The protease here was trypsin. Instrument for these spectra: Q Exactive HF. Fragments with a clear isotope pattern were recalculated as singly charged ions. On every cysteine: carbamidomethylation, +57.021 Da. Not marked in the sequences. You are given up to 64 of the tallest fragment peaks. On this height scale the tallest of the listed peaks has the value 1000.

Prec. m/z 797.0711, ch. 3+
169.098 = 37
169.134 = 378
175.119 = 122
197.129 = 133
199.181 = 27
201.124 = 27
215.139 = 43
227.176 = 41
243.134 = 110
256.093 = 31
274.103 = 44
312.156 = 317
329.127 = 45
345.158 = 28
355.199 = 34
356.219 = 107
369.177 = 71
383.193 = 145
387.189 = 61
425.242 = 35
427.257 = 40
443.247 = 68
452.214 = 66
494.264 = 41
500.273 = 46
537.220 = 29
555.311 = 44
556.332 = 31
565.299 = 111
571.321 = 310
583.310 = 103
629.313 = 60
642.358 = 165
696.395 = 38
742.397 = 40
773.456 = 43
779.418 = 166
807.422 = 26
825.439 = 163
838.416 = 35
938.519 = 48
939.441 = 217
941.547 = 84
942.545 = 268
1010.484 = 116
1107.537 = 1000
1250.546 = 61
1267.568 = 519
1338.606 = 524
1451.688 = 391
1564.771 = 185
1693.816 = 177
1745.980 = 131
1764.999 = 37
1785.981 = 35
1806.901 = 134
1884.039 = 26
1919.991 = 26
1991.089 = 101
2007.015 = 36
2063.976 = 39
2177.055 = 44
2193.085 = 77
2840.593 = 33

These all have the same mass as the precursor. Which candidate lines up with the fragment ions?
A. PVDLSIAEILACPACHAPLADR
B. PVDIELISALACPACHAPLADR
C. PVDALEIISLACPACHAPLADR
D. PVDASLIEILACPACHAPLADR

D, that is, PVDASLIEILACPACHAPLADR. Count the b and y ions that match: 19 for A, 15 for B, 16 for C and 23 for D.

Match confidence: 99%
Fragment annotation: 175.119 -> y1 +R; 571.321 -> y5; 642.358 -> y6 +A; 779.418 -> y7 +H; 939.441 -> y8 +C; 1010.484 -> y9 +A; 1107.537 -> y10 +P; 1267.568 -> y11 +C; 1338.606 -> y12 +A; 1451.688 -> y13 +L; 1564.771 -> y14 +I; 1693.816 -> y15 +E; 1806.901 -> y16 +I; 1919.991 -> y17 +L; 2007.015 -> y18 +S; 2193.085 -> y20 +DA; 197.129 -> b2 +PV; 312.156 -> b3 +D; 383.193 -> b4 +A; 583.310 -> b6 +SL; 696.395 -> b7 +I; 825.439 -> b8 +E; 938.519 -> b9 +I; 1250.546 -> y11-NH3; 452.214 -> b5-H2O; 565.299 -> b6-H2O; 807.422 -> b8-H2O; 169.134 -> a2; 355.199 -> a4; 555.311 -> a6; 169.098 -> internal PA; 199.181 -> internal LI-CO; 201.124 -> internal SL; 215.139 -> internal IE-CO; 227.176 -> internal LI; 243.134 -> internal IE; 256.093 -> internal DAS-H2O; 274.103 -> internal DAS; 329.127 -> internal ACP; 345.158 -> internal LAC; 356.219 -> internal LIE; 387.189 -> internal DASL; 427.257 -> internal EILA